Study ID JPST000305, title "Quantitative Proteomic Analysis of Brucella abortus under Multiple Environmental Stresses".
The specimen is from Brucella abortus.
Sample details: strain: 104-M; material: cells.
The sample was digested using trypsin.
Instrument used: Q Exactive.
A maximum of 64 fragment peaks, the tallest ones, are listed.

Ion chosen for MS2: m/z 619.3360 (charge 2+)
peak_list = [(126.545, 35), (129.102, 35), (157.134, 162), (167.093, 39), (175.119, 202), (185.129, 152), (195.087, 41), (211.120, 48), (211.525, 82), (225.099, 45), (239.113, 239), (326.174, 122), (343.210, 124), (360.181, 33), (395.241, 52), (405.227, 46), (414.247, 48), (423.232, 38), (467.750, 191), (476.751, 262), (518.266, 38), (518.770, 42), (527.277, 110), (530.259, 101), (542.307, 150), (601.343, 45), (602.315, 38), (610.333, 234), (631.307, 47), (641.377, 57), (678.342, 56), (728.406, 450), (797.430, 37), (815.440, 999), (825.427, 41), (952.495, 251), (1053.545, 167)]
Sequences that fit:
1) ALTHSSVQAPAR - 0.99
Share of listed intensity explained: 85%
Bonds covered: 9 of 11
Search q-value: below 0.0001
Protein match: Ribonuclease 3 (rnc, Q57E81)
Protein positions: 39-50
Measured neutral mass: 1236.657 Da
Identified fragments: 815.440 is y8+; 728.406 is y7+; 476.751 is y9++; 952.495 is y9+; 239.113 is int. TH; 610.333 is prec-H2O++; 175.119 is y1+; 467.750 is y9-H2O++; 1053.545 is y10+; 157.134 is a2+; 185.129 is b2+; 542.307 is y5+; 343.210 is y3+; 527.277 is y10++; 641.377 is y6+; 395.241 is a4+; 414.247 is y4+; 211.120 is int. TH-CO; 405.227 is b4-H2O+; 225.099 is int. HS; 518.770 is y10-NH3++; 423.232 is b4+; 518.266 is y10-H2O++; 797.430 is y8-H2O+